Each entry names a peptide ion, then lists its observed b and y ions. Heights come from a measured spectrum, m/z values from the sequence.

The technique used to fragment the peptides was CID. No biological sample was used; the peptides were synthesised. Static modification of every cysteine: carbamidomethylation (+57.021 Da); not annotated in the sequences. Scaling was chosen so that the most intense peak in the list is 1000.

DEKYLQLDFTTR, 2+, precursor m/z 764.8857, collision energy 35
276.167   20 y2
373.172   80 b3
377.214   60 y3
524.283   480 y4
536.235   380 b4
627.306   20 b10^2+
639.310   360 y5
642.851   690 y10^2+
649.319   250 b5
707.372   990 y11^2+
752.394   460 y6
777.378   60 b6
880.452   730 y7
890.462   130 b7
993.536   1000 y8
1005.489   250 b8
1152.557   30 b9
1156.600   800 y9
1253.605   20 b10
1284.695   20 y10
1354.652   10 b11

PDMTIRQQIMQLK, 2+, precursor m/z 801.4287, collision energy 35
260.197   50 y2
344.127   10 b3
388.255   20 y3
485.742   50 b8^2+
519.296   100 y4
542.284   80 b9^2+
558.259   10 b5
607.805   50 b10^2+
629.869   20 y10^2+
632.380   40 y5
671.834   130 b11^2+
695.389   1000 y11^2+
714.360   100 b6
728.376   100 b12^2+
752.902   40 y12^2+
760.439   20 y6
842.419   30 b7
888.497   30 y7
970.477   110 b8
1044.598   50 y8
1083.562   200 b9
1157.682   20 y9
1214.602   180 b10
1258.730   20 y10
1342.661   130 b11
1455.745   60 b12

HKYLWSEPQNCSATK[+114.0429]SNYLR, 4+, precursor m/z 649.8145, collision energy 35
243.467   10 b5^3+
288.203   20 y2
364.698   40 b5^2+
385.204   10 y9^3+
390.529   20 b9^3+
408.214   20 b6^2+
428.544   10 b10^3+
429.224   20 b3
447.743   60 y6^2+
451.266   40 y3
472.735   120 b7^2+
481.887   20 b11^3+
498.267   90 y7^2+
510.898   20 b12^3+
521.261   20 b8^2+
533.786   10 y8^2+
534.577   20 b13^3+
542.309   30 b4
551.599   460 y13^3+
565.309   50 y4
568.260   30 b14^3+
577.302   30 y9^2+
585.291   70 b9^2+
594.613   20 y14^3+
623.623   30 y15^3+
652.341   40 y5
657.317   20 y10^2+
685.650   20 y16^3+
714.338   50 y11^2+
722.327   20 b11^2+
723.344   30 y17^3+
728.388   50 b5
765.843   20 b12^2+
770.352   40 b18^3+
778.368   20 y12^2+
801.362   40 b13^2+
808.046   30 b19^3+
815.420   30 b6
820.397   10 y19^3+
826.894   1000 y13^2+
851.886   40 b14^2+
891.415   30 y14^2+
894.479   40 y6
934.931   100 y15^2+
944.462   120 b7
995.527   30 y7
1066.564   10 y8
1153.596   10 y9